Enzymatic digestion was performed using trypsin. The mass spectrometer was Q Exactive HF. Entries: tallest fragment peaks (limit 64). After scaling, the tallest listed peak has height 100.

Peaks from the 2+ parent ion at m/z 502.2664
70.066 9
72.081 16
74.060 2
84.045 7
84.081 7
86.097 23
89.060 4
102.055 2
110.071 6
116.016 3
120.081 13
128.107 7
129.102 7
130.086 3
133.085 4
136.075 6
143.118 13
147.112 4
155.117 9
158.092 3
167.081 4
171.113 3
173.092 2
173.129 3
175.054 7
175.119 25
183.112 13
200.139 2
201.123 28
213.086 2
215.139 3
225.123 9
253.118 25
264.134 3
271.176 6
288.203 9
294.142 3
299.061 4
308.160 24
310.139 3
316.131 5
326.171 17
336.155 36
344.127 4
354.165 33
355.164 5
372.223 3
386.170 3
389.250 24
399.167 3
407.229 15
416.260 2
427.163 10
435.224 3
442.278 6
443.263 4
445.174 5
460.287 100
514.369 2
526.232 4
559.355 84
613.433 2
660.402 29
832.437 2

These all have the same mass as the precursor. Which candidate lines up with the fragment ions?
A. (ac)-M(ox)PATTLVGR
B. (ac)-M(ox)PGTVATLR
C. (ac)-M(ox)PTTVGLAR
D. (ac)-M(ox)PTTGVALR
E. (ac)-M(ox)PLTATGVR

Option B. A count of matched b and y ions gives 1 for A, 8 for B, 2 for C, 2 for D and 1 for E.

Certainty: 98%
Marked peaks:
175.119  y1 +R
288.203  y2 +L
389.250  y3 +T
460.287  y4 +A
559.355  y5 +V
660.402  y6 +T
344.127  b3 +(ac)-M(ox)PG
445.174  b4 +T
158.092  y1-NH3
271.176  y2-NH3
372.223  y3-NH3
442.278  y4-H2O
443.263  y4-NH3
427.163  b4-H2O
526.232  b5-H2O
316.131  a3
143.118  internal-VA-CO
171.113  internal-VA
173.092  internal-AT
173.129  internal-TV-CO
183.112  internal-TV-H2O
201.123  internal-TV
215.139  internal-TL
70.066  P immonium
72.081  V immonium
74.060  T immonium
86.097  L/I immonium